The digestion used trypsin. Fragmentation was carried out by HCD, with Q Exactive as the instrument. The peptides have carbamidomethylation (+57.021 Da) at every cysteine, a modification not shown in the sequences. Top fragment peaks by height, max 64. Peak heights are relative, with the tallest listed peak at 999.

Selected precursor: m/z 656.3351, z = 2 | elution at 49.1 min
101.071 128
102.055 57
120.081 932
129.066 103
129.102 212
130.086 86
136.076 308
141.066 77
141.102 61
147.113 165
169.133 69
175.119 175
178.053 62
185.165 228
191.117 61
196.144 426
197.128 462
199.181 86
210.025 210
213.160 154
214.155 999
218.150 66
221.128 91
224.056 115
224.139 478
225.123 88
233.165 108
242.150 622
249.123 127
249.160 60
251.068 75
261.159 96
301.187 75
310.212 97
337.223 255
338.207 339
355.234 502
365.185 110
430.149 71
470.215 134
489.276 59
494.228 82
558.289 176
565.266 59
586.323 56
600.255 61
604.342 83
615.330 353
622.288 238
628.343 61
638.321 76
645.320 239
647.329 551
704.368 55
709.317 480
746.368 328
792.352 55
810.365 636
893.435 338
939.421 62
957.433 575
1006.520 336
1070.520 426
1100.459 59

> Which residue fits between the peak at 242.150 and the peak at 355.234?
The gap amounts to 113.084; the matching residue is leucine or isoleucine (L/I) at residue mass 113.084.

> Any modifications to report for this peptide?
Yes, the peptide is modified: oxidation on M10.

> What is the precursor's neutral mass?
The calculation (m/z − 1.00728) × 2 returns 1310.656 Da.

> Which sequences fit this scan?
QLLFTSGAEM[Oxidation]AK (prob. 99%)

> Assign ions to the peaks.
- a(1), 101.07
- Imm-E, 102.06
- Imm-F, 120.08
- int. GA, 129.07
- y(1)-H2O, 129.10
- y(1)-NH3, 130.09
- y(1), 147.11
- a(2), 214.16
- y(2), 218.15
- int. FT-CO, 221.13
- b(2)-H2O, 224.14
- b(2)-NH3, 225.12
- int. LF-CO, 233.17
- b(2), 242.15
- int. FT, 249.12
- int. LF, 261.16
- y(3)-CH4SO, 301.19
- b(3)-H2O, 337.22
- b(3)-NH3, 338.21
- b(3), 355.23
- y(3), 365.19
- y(9)-H2O^2+, 470.22
- y(4), 494.23
- y(6)-CH4SO, 558.29
- y(5), 565.27
- b(5)-NH3, 586.32
- y(6), 622.29
- y(7)-CH4SO, 645.32
- prec-H2O^2+, 647.33
- y(7), 709.32
- y(8)-CH4SO, 746.37
- y(8)-H2O, 792.35
- y(8), 810.37
- y(9)-CH4SO, 893.44
- y(9)-H2O, 939.42
- y(9), 957.43
- y(10)-CH4SO, 1006.52
- y(10), 1070.52

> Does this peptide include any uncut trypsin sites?
Missed cleavages: none.

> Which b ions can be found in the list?
b2 and b3.

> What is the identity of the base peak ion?
m/z 214.155 represents a(2), namely the first 2 residues (QL), charge 1+, minus CO.